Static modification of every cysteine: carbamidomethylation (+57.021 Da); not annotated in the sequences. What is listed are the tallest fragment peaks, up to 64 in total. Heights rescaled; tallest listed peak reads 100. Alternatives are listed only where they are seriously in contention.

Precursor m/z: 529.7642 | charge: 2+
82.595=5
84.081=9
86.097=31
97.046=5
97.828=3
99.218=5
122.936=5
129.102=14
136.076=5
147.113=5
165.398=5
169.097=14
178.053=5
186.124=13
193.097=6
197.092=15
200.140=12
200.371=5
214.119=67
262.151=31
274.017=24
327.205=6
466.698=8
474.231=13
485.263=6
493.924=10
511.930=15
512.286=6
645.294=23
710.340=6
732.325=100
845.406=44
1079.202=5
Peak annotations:
262.15	y2+
474.23	y4+
645.29	y6+
732.33	y7+
845.41	y8+
214.12	b2+
327.21	b3+
197.09	b2-NH3+
186.12	a2+
86.10	L/I immonium
Interpretation: VNISGNPDSR
How sure: 99%
Calculated mass: 1057.5152 Da
Mass error: -1.3 ppm
Source protein: Hexosaminidase (SAMN05444388_10225, A0A1M5ICL6)
Location: 47-56
Protein's organism: Flavobacterium johnsoniae
Neutral mass: 1057.514 Da
Order not shown by the fragments: V1-N2, G5-N6, P7-D8, S9-R10

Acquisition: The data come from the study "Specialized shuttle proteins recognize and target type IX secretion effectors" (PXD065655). The sample was obtained from Flavobacterium johnsoniae. The sample: strain: CJ1827 (streptomycin-resistant derivative of ATCC 17061); material: cell lysate; medium: Casitone Yeast Extract (CYE); extract: anti-GFP co-immunoprecipitation after DSSO cross-linking. Peptides were produced with trypsin as the protease. Instrument = Q Exactive Plus. Fragment m/z values are singly charged equivalents where a charge could be assigned, and as recorded otherwise.